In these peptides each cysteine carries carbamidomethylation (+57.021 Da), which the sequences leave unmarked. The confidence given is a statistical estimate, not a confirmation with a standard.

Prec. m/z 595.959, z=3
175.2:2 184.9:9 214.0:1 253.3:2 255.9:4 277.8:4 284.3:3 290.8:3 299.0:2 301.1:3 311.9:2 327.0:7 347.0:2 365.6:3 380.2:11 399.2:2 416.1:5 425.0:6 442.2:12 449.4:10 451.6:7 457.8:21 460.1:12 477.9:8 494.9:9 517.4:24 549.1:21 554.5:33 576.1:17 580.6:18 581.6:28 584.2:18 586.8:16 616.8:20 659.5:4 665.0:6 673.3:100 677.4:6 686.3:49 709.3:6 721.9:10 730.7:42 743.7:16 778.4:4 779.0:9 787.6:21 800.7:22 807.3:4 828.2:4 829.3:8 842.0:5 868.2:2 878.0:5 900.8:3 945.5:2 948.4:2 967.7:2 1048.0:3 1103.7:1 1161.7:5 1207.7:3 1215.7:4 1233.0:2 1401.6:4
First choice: [Delta:H(2)C(2)]-DANDPVDDRHAPPGKR [0.70]
Peak labels: 184.9: a2, 277.8: y5²⁺, 327.0: b3, 425.0: b4-NH3, 442.2: b4, 460.1: y8²⁺, 517.4: y9²⁺, 549.1: y15³⁺, 554.5: y5, 581.6: b10²⁺, 616.8: b11²⁺, 673.3: y12²⁺, 730.7: y13²⁺, 778.4: y14-H2O²⁺, 787.6: y14²⁺, 1161.7: b10

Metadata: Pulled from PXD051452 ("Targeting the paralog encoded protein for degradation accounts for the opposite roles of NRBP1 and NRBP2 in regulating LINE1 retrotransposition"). Sample origin: Homo sapiens. Experimental condition: strain: MCF-7; material: cells; extract: immunoprecipitate, in-gel trypsin digest. Protease used: trypsin. Low-resolution MS/MS; allow 0.5 m/z on fragment masses.